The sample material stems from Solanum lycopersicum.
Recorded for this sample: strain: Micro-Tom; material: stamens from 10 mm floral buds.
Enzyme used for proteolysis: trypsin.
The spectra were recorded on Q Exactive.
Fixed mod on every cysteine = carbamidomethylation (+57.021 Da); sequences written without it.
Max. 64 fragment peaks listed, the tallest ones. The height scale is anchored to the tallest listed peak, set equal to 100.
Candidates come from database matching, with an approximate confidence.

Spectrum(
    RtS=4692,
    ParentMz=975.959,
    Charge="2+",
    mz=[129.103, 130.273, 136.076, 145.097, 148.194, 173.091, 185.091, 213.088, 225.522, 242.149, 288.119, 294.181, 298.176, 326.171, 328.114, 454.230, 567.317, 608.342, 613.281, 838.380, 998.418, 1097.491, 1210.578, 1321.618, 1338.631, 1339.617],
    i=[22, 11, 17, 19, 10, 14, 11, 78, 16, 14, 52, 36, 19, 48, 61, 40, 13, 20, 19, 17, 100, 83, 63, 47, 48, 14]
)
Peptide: TADPDIQLVCDDSNIFK (very strong, 99%)
Modifications: only the fixed ones
Chemical formula: C83H131N21O31S
Calculated monoisotopic mass: 1949.9041 Da
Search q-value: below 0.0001
Precursor neutral mass: 1949.903 Da
Order taken from the database: T1-A2, P4-I6, S13-I15, F16-K17
What each peak is:
- y2, 294.181
- y5, 608.342
- y7, 838.380
- y8, 998.418
- y9, 1097.491
- y10, 1210.578
- y11, 1338.631
- b2, 173.091
- b3, 288.119
- b6, 613.281
- y1-H2O, 129.103
- y11-NH3, 1321.618
- a2, 145.097
- int. DP-CO, 185.091
- int. DP, 213.088
- int. IQ, 242.149
- int. PDI, 326.171
- int. DPD, 328.114
- int. PDIQ, 454.230
- int. PDIQL, 567.317